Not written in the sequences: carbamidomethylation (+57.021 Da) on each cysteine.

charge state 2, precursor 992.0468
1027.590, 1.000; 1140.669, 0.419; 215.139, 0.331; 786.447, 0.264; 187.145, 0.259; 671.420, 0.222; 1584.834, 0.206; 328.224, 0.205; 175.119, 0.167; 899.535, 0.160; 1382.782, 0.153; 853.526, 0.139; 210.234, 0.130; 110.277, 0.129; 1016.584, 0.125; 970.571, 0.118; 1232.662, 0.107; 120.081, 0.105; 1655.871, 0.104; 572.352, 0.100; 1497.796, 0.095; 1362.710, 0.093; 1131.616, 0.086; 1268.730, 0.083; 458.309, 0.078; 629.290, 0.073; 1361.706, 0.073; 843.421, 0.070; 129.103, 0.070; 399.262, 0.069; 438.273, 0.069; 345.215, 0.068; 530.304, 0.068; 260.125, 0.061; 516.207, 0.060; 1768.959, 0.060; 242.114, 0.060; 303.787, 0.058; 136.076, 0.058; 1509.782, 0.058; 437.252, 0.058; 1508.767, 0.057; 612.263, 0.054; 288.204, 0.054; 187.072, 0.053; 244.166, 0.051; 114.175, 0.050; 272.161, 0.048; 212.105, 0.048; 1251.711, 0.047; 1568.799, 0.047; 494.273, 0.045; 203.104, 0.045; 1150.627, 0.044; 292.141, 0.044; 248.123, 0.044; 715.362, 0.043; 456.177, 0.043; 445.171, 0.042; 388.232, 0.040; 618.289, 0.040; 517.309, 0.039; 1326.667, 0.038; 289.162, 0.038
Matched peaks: 175.119 -> y1 +R | 288.204 -> y2 +L | 458.309 -> y4 +GL | 572.352 -> y5 +N | 671.420 -> y6 +V | 786.447 -> y7 +D | 899.535 -> y8 +I | 970.571 -> y9 +A | 1027.590 -> y10 +G | 1140.669 -> y11 +I | 1268.730 -> y12 +Q | 1382.782 -> y13 +N | 1497.796 -> y14 +D | 1584.834 -> y15 +S | 1655.871 -> y16 +A | 1768.959 -> y17 +L | 215.139 -> b2 +TI | 328.224 -> b3 +L | 399.262 -> b4 +A | 715.362 -> b7 +SDN | 843.421 -> b8 +Q | 1251.711 -> y12-17 | 1508.767 -> b15-17 | 187.145 -> a2 | 272.161 -> int. LAS | 445.171 -> int. SDNQ | 1509.782 -> b15-17 isotope
First choice: TILASDNQIGAIDVNGLLR
ID confidence: firm, 99%
Modifications: none
Calculated mass: 1982.0797 Da
Mass error: -0.3 ppm
Intensity explained: 65%
Measured neutral mass: 1982.079 Da

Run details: The sample comes from Actinia fragacea. Experimental condition: extract: SDT buffer protein extract, trypsin digest. Proteolysis was carried out with trypsin. Setup: Q Exactive HF, HCD.